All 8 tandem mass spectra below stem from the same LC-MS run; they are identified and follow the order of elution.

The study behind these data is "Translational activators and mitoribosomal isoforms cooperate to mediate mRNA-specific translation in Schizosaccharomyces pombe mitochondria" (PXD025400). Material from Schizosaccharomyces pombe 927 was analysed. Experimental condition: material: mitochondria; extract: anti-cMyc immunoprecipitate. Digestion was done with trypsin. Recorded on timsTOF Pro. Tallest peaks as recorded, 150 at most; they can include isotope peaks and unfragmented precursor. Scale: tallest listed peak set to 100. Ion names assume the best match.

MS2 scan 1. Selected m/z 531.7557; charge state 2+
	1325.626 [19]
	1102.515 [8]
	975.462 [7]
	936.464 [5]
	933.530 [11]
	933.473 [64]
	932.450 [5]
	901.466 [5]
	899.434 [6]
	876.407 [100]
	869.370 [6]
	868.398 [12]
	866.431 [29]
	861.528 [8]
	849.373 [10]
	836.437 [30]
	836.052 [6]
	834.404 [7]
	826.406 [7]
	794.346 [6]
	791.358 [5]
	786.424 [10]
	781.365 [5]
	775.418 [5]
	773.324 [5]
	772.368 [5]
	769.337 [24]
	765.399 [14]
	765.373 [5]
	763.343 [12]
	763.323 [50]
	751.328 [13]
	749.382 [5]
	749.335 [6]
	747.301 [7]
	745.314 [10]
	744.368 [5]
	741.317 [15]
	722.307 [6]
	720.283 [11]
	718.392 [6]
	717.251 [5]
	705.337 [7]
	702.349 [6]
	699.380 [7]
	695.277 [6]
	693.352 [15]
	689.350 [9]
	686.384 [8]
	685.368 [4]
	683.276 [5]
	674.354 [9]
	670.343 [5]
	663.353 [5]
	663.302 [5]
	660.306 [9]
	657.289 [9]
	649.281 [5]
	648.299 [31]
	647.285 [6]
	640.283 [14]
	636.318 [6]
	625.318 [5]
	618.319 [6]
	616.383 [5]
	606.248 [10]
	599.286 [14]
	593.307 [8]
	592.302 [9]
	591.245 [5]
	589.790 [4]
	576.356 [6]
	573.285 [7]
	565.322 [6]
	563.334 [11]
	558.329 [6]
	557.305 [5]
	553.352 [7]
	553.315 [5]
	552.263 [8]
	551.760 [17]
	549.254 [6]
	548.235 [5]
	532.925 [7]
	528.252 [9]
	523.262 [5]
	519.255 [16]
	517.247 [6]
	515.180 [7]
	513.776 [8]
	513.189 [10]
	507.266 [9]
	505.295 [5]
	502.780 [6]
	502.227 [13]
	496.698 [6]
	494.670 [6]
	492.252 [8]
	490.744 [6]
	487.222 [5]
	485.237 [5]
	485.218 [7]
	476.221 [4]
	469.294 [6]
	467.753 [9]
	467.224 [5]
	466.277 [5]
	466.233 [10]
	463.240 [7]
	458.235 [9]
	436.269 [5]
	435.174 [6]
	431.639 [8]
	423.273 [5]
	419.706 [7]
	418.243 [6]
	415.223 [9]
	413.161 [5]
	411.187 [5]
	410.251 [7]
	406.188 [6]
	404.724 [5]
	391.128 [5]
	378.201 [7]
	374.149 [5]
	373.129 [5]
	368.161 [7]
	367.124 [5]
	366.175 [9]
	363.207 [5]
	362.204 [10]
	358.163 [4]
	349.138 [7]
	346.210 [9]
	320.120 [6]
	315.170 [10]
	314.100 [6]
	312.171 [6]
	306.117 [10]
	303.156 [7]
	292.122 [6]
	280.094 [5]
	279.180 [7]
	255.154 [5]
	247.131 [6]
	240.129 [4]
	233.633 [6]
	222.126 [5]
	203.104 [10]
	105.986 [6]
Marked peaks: y4 at 519.255; y5 +E at 648.299; y6 +D at 763.323; y7 +L at 876.407; y8 +V at 975.462; b4 at 415.223; y4-NH3 at 502.227; y6-H2O at 745.314; int. LDE at 358.163
ID: SVLDEQSER
Confidence: 99%
Theoretical neutral mass: 1061.4989 Da
Precursor mass error: -1.9 ppm
Share of listed intensity explained: 18%
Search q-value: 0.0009
Neutral mass: 1061.497 Da

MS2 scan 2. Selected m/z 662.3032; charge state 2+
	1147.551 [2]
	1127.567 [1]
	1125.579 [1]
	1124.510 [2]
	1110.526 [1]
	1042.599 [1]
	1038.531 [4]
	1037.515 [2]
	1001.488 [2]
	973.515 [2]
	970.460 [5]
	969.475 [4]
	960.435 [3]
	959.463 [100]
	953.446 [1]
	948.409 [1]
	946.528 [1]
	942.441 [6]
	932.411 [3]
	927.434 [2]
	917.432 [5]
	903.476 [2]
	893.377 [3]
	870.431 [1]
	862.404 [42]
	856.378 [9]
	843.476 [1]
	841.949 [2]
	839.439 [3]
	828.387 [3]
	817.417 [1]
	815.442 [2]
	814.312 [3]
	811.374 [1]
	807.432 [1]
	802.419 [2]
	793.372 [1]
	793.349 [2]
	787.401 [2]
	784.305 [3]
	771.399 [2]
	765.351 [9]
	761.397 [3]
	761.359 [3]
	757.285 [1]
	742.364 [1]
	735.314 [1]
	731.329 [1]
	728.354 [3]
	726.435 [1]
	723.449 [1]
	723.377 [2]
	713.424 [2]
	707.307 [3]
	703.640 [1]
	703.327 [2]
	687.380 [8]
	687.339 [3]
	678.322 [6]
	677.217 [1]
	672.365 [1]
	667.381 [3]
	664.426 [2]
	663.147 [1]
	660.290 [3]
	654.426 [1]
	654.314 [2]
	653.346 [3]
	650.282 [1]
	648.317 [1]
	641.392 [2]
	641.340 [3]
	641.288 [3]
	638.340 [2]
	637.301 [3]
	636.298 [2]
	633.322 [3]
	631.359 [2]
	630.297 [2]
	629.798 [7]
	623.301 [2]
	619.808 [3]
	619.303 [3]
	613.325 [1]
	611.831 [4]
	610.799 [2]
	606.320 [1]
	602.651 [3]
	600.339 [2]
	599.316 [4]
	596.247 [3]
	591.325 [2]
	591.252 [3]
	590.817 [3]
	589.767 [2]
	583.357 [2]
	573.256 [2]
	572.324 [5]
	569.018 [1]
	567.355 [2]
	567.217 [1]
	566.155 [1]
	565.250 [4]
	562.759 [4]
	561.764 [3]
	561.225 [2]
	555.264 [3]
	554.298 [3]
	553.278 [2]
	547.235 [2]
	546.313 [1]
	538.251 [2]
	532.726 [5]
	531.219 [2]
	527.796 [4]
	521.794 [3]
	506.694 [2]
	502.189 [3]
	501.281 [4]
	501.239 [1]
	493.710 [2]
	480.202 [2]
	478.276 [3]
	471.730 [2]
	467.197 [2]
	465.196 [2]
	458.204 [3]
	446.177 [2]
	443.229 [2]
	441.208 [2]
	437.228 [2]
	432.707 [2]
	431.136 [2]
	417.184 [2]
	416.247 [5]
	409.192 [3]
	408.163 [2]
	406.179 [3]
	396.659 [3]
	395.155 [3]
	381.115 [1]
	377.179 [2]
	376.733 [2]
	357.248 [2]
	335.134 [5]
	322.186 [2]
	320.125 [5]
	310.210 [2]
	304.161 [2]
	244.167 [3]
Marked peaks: y2 +ER at 304.161; y4 +C[Carbamidomethyl]T at 565.250; y5 +L at 678.322; y6 +S at 765.351; y7 +P at 862.404; y8 +P at 959.463; y9^2 +Y at 561.764; y4-H2O at 547.235; y8-NH3 at 942.441; y8-NH3^2 at 471.730; int. PSLC[Carbamidomethyl] at 458.204
ID: SNYPPSLC[Carbamidomethyl]TER
Confidence: 99%
Theoretical neutral mass: 1322.5925 Da
Precursor mass error: -0.5 ppm
Share of listed intensity explained: 35%
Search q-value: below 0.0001
Neutral mass: 1322.592 Da

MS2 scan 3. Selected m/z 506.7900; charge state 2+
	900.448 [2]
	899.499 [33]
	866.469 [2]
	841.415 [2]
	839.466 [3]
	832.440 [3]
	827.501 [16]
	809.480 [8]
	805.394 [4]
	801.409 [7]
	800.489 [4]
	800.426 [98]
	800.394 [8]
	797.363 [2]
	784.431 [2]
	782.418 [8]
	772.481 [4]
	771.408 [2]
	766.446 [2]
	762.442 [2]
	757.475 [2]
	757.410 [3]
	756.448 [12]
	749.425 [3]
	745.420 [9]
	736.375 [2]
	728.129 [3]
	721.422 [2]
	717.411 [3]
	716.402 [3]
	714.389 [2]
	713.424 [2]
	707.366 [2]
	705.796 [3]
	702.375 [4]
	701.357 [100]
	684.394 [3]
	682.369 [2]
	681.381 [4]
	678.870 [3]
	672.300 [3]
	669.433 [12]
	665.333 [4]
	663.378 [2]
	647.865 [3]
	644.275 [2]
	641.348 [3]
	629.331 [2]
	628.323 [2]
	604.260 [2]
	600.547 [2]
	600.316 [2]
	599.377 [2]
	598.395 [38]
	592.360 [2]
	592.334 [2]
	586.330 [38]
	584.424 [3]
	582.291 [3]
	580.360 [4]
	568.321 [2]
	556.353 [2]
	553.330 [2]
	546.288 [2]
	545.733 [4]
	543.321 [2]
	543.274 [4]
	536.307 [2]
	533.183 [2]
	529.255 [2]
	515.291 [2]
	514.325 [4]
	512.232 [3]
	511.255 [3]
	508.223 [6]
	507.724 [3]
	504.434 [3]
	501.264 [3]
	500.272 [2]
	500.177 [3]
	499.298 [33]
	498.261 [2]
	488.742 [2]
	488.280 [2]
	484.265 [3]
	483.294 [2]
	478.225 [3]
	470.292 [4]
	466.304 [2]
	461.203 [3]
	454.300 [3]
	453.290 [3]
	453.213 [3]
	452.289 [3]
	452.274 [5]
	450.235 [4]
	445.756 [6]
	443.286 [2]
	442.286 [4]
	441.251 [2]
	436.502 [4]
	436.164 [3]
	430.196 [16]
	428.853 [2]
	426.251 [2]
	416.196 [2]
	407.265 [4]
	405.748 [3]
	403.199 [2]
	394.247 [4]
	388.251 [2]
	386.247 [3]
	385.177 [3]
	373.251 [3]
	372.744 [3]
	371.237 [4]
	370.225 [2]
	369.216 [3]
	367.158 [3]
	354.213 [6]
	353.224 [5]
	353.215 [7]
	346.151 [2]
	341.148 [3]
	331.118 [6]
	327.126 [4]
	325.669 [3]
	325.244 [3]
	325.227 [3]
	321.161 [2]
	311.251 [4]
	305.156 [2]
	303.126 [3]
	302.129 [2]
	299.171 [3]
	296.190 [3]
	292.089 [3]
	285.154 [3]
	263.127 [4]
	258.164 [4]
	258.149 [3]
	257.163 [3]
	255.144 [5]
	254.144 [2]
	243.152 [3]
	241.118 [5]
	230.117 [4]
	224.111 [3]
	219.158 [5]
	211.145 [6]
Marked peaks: y3 +VPR at 371.237; y5 +GA at 499.298; y6 +S at 586.330; y7 +D at 701.357; y8 +V at 800.426; y9 +V at 899.499; y2-NH3 at 255.144; y3-NH3 at 354.213; y6-H2O at 568.321; y6-NH3^2 at 285.154; y8-H2O at 782.418
ID: IVVDSGAVPR
Confidence: 99%
Theoretical neutral mass: 1011.5713 Da
Precursor mass error: -5.8 ppm
Share of listed intensity explained: 39%
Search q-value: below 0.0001
Neutral mass: 1011.565 Da

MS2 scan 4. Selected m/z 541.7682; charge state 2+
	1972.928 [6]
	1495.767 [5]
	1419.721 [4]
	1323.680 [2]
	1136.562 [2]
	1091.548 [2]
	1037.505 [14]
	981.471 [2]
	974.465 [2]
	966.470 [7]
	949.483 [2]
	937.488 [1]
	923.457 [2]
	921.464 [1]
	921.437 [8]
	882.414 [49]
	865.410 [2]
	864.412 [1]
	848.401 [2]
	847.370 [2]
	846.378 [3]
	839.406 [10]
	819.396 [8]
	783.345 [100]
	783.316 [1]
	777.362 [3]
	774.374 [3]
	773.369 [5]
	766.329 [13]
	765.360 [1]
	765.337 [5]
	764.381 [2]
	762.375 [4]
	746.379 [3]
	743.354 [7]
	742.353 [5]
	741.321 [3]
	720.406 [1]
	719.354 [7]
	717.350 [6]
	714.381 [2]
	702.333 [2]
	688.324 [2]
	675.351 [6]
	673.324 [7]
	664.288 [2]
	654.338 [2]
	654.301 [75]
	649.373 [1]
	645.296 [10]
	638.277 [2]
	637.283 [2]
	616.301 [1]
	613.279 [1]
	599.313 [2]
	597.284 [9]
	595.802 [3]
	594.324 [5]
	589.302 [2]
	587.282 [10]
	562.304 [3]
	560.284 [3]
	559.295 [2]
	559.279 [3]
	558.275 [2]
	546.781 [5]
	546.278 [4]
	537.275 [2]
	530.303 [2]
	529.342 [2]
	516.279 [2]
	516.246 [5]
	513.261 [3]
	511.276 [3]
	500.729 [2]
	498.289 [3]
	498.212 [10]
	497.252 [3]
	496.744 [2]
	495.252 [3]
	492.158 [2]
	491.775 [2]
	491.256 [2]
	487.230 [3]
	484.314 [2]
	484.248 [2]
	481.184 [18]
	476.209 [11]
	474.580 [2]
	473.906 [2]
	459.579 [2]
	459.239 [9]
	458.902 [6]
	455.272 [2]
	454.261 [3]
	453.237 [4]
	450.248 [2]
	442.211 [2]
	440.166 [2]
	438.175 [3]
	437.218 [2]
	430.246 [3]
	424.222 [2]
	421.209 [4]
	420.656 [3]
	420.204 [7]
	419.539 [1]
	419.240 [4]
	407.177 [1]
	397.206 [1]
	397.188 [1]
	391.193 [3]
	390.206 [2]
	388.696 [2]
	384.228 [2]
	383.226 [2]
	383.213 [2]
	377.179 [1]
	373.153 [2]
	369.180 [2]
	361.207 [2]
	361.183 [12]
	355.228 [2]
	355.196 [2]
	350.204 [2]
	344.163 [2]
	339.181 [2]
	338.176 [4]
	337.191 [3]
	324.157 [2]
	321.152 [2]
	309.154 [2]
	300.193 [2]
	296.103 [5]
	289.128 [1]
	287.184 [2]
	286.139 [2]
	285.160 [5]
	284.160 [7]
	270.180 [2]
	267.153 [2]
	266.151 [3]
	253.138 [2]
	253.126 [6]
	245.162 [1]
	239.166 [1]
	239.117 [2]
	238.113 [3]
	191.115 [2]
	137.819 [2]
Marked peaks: y2 +YR at 338.176; y3 +C[Carbamidomethyl] at 498.212; y4 +V at 597.284; y5 +G at 654.301; y6 +E at 783.345; y7 +V at 882.414; b3 +SLV at 300.193; y2-NH3 at 321.152; y3-NH3 at 481.184; y5-NH3 at 637.283; y6-H2O at 765.337; y6-NH3 at 766.329; y7-H2O at 864.412; int. VEG at 286.139; y2 13C at 339.181
ID: SLVEGVC[Carbamidomethyl]YR
Confidence: 99%
Theoretical neutral mass: 1081.5226 Da
Precursor mass error: -0.7 ppm
Share of listed intensity explained: 41%
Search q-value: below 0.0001
Neutral mass: 1081.522 Da

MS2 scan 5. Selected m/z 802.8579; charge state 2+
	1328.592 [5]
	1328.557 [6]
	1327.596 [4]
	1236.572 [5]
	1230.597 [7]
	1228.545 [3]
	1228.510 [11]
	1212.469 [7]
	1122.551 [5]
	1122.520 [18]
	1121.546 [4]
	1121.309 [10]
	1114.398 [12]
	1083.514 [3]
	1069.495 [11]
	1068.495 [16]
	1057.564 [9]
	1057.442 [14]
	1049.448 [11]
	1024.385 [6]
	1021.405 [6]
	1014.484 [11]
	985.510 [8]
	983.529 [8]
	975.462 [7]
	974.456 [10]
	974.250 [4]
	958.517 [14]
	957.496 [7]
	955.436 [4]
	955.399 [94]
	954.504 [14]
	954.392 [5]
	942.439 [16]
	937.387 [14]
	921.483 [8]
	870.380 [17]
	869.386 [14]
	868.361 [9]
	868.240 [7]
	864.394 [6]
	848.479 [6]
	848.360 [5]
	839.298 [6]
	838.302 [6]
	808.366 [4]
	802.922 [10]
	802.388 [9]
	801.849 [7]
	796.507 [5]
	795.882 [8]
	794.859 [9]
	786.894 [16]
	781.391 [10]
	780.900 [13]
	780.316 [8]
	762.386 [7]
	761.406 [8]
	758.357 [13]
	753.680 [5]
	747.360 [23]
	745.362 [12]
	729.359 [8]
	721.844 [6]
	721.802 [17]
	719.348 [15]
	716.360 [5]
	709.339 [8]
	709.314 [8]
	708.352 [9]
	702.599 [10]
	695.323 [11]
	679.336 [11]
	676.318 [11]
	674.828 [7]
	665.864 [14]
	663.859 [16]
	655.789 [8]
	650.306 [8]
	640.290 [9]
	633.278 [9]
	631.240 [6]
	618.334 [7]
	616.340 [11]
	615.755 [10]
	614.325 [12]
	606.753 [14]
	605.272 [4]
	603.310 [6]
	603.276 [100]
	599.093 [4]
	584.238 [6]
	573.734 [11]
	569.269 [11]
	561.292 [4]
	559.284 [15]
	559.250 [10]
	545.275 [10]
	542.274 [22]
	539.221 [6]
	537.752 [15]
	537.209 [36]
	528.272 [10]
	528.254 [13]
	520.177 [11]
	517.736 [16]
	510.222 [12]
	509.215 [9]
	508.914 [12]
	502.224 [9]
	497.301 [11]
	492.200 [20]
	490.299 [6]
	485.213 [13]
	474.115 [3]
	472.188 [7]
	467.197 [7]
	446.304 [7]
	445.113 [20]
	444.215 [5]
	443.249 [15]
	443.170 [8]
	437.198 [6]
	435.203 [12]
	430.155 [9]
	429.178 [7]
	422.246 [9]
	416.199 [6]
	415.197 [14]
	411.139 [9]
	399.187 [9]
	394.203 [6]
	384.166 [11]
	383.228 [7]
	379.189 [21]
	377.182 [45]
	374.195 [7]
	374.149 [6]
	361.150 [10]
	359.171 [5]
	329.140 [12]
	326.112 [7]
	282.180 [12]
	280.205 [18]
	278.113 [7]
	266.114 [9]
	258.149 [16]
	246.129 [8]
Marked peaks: y4 at 545.275; y5 +Y at 708.352; y6 +C[Carbamidomethyl] at 868.361; y7 +S at 955.399; y8 +I at 1068.495; y9 +C[Carbamidomethyl] at 1228.510; y10 +V at 1327.596; b2 +YN at 278.113; b3 +V at 377.182; b4 +C[Carbamidomethyl] at 537.209; b5 +I at 650.306; y4-NH3 at 528.254; y7-H2O at 937.387; y10-NH3^2 at 655.789; b3-H2O at 359.171; b4-NH3 at 520.177; b5-NH3 at 633.278; a4 at 509.215; int. C[Carbamidomethyl]IS at 361.150; int. NVC[Carbamidomethyl] at 374.149; y8 13C at 1069.495; y10 13C at 1328.592
ID: YNVC[Carbamidomethyl]ISC[Carbamidomethyl]YQQNR
Confidence: 99%
Theoretical neutral mass: 1603.6871 Da
Precursor mass error: +8.8 ppm
Share of listed intensity explained: 21%
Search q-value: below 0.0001
Neutral mass: 1603.701 Da

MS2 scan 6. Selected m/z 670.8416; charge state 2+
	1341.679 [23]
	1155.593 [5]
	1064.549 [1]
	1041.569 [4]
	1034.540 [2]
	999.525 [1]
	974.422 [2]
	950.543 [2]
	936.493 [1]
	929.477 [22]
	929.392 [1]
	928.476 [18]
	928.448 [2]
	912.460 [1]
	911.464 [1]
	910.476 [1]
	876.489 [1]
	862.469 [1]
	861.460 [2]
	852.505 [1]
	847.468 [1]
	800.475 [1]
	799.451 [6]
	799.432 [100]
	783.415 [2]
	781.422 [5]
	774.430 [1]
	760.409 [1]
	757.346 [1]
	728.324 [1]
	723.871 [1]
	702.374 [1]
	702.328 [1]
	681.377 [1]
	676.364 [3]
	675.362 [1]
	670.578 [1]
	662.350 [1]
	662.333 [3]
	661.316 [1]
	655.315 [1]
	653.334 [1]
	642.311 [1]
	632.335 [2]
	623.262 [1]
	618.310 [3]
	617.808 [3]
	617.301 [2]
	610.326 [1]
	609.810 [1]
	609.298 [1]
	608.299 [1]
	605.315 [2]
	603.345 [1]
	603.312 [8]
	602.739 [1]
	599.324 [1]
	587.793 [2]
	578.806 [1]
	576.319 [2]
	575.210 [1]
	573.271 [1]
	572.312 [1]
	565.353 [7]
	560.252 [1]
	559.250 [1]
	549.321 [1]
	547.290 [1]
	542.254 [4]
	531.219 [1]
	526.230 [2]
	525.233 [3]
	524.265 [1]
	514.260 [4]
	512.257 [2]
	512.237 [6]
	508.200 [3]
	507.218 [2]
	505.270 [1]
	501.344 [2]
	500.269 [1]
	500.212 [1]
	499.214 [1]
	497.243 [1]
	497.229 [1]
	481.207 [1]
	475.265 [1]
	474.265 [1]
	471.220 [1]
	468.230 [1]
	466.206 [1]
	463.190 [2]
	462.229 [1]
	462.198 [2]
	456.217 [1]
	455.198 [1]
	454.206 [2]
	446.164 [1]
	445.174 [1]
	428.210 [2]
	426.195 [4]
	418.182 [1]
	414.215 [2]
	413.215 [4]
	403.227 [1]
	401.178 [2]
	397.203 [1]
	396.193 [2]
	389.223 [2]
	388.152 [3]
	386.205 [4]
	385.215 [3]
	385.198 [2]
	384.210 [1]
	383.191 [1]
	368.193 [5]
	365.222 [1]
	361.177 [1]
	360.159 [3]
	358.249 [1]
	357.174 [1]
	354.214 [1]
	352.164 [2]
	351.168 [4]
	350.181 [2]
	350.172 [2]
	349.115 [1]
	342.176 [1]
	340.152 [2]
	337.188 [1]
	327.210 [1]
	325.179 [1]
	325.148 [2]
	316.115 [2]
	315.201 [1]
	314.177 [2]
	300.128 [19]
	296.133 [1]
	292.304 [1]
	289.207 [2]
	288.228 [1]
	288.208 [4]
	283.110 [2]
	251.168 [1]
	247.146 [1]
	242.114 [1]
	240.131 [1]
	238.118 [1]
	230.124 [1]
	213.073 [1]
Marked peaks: y2 +IR at 288.208; y3 +D at 403.227; y4 +A at 474.265; y5 +E at 603.312; y6 +V at 702.374; y7 +P at 799.432; y8 +E at 928.476; y9 +L at 1041.569; y10 +N at 1155.593; b3 +ANN at 300.128; b4 +L at 413.215; b5 +E at 542.254; y3-H2O at 385.215; y3-NH3 at 386.205; y7-H2O at 781.422; y8-H2O at 910.476; y8-NH3 at 911.464; b3-NH3 at 283.110; b4-NH3 at 396.193; b5-NH3 at 525.233; a5 at 514.260; precursor-NH3^2 at 662.333; int. EAD at 316.115; int. NNL at 342.176; int. NNLE at 471.220; int. PVEAD at 512.237; b4 13C at 414.215; y8-NH3 13C at 912.460
ID: ANNLEPVEADIR
Confidence: 99%
Theoretical neutral mass: 1339.6732 Da
Precursor mass error: -3.4 ppm
Share of listed intensity explained: 47%
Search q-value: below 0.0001
Neutral mass: 1339.669 Da

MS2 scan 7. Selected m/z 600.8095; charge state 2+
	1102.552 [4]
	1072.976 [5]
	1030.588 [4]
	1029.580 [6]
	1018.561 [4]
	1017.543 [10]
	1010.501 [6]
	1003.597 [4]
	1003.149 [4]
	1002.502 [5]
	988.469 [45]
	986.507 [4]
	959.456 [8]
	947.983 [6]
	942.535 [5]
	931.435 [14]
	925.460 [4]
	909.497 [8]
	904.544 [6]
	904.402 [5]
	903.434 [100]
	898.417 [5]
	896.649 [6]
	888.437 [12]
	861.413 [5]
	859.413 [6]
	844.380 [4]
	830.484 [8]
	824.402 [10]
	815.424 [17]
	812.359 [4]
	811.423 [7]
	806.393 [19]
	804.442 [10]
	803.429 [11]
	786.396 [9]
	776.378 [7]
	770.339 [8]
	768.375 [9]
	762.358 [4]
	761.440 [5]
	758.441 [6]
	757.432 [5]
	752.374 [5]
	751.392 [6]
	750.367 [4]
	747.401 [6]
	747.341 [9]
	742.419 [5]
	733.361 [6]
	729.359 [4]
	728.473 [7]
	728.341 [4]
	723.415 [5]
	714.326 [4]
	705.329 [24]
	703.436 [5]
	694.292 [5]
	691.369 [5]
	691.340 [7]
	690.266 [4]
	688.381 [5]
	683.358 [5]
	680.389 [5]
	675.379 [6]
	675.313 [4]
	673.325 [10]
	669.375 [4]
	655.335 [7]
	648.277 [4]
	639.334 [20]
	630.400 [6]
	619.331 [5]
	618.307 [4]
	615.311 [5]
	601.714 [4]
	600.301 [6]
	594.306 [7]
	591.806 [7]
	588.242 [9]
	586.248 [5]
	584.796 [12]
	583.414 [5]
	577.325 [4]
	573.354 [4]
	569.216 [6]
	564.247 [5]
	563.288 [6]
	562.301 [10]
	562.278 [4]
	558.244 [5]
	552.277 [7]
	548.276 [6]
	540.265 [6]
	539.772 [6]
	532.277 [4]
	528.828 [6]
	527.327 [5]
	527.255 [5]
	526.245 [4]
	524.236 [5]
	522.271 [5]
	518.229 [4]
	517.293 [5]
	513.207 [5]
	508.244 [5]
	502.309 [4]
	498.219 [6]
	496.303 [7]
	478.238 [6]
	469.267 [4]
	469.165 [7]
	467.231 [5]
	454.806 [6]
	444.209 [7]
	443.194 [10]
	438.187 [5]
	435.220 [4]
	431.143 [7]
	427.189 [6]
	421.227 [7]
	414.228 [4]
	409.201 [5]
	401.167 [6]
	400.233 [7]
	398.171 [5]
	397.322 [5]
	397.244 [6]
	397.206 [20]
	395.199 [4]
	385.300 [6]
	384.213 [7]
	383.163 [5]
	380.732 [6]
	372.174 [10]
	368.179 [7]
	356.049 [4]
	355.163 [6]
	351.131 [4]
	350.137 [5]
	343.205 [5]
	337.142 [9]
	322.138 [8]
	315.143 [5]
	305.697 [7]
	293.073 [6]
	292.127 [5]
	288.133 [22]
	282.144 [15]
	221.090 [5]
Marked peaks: y3 +YSK at 397.206; y4 +E at 526.245; y5 +I at 639.334; y6 +E at 768.375; y7 +Y at 931.435; y8 +G at 988.469; b5 at 562.278; b6 +I at 675.379; y4-H2O at 508.244; y6-H2O at 750.367; b7-H2O at 786.396; precursor-H2O^2 at 591.806
ID: VLGYEIEYSK
Confidence: 99%
Theoretical neutral mass: 1199.6074 Da
Precursor mass error: -2.5 ppm
Share of listed intensity explained: 13%
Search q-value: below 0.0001
Neutral mass: 1199.604 Da

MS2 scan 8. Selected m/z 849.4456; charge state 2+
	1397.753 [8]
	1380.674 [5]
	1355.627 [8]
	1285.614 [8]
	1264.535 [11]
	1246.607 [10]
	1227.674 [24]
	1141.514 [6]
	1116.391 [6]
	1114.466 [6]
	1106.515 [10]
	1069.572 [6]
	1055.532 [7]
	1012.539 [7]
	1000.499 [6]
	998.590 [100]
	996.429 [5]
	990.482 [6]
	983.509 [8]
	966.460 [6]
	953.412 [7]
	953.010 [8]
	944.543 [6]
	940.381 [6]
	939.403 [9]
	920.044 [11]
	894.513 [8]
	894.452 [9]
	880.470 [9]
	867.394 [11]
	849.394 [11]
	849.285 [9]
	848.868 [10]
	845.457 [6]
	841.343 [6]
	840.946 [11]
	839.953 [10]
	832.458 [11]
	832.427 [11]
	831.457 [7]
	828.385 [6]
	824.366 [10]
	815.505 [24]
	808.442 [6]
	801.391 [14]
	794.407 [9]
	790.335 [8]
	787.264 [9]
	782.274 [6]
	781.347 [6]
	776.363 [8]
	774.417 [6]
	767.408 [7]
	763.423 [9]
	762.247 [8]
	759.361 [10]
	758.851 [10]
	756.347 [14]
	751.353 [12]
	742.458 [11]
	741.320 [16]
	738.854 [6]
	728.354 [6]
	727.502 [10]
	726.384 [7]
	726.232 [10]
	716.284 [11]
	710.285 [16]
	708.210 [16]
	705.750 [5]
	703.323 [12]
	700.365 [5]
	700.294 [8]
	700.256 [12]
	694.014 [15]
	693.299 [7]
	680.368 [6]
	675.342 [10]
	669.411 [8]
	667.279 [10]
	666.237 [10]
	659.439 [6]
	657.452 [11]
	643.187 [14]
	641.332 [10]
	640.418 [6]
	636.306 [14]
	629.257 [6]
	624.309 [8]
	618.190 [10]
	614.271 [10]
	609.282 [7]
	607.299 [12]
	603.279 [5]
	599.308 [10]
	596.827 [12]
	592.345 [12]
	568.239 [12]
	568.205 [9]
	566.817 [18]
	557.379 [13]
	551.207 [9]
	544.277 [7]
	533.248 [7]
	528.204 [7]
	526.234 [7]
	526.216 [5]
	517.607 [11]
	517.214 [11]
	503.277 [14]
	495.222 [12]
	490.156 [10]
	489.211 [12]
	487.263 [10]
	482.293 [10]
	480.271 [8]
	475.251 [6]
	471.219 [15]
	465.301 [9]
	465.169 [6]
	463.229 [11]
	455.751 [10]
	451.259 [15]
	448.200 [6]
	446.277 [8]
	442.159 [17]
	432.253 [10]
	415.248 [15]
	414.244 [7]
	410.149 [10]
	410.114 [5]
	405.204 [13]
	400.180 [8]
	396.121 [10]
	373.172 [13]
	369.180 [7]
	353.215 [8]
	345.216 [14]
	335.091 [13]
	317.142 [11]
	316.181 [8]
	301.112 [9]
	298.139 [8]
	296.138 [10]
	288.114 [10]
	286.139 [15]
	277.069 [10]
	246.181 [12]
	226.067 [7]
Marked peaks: y5 at 557.379; y10 at 998.590; y12 +ND at 1227.674; y14 +LG at 1397.753; b3 +AND at 301.112; b5 +LG at 471.219; b7 +ND at 700.294; b12 at 1141.514; b6-NH3 at 568.239; b10-H2O at 953.412; precursor-NH3^2 at 840.946
ID: ANDLGNDPSSAVVIGIR
Confidence: 90%
Theoretical neutral mass: 1696.8744 Da
Precursor mass error: +1.3 ppm
Share of listed intensity explained: 14%
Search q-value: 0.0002
Neutral mass: 1696.877 Da